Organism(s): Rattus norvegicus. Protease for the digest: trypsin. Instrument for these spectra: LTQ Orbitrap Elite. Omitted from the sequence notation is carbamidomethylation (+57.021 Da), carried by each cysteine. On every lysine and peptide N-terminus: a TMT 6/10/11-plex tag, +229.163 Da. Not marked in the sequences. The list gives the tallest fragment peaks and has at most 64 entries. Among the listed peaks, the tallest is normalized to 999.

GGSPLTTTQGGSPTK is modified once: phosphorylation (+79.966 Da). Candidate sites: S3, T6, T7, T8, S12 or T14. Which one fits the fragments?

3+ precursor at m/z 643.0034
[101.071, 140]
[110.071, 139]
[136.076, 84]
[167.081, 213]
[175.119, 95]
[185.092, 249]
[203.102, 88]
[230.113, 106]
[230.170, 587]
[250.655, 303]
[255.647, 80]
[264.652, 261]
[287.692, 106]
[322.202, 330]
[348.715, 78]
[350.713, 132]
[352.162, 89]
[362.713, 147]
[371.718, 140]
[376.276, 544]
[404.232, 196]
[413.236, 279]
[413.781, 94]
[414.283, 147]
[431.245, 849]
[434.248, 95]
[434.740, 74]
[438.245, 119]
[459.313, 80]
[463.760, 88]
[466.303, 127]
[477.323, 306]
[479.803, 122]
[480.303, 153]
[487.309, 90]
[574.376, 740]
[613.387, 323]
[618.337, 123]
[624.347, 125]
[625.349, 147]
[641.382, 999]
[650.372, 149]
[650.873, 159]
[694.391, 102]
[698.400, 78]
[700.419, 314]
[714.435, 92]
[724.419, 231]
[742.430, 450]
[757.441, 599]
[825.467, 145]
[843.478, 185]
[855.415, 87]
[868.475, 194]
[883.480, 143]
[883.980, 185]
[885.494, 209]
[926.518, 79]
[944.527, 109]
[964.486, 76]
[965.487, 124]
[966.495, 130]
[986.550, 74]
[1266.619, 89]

S12 is the site: GGSPLTTTQGGS[Phospho]PTK. The ion evidence from y3 2+ at 287.692, y2 at 477.323 and y3 at 574.376 matches a modified S12 and not a modification on T14. A modification at S12 accounts for y6 at 855.415 and b8 at 944.527, whereas one at T8 does not. A modification at S12 accounts for b7 at 843.478, y6 at 855.415 and b8 at 944.527, whereas one at T7 does not.

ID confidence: 0.99
Annotation: 101.071 [immonium Q] | 167.081 [int(SP-H2O)] | 185.092 [int(SP)] | 203.102 [int(TT)] | 230.113 [int(TQ)] | 230.170 [whole tag] | 287.692 [y3 2+] | 322.202 [y4-H3PO4 2+] | 350.713 [y5-H3PO4 2+] | 376.276 [y1] | 413.236 [b3-H2O] | 431.245 [b3] | 459.313 [y2-H2O] | 477.323 [y2] | 574.376 [y3] | 613.387 [a5] | 641.382 [b5] | 700.419 [y5-H3PO4] | 714.435 [a6] | 724.419 [b6-H2O] | 742.430 [b6] | 757.441 [y6-H3PO4] | 825.467 [b7-H2O] | 843.478 [b7] | 855.415 [y6] | 885.494 [y7-H3PO4] | 926.518 [b8-H2O] | 944.527 [b8] | 986.550 [y8-H3PO4]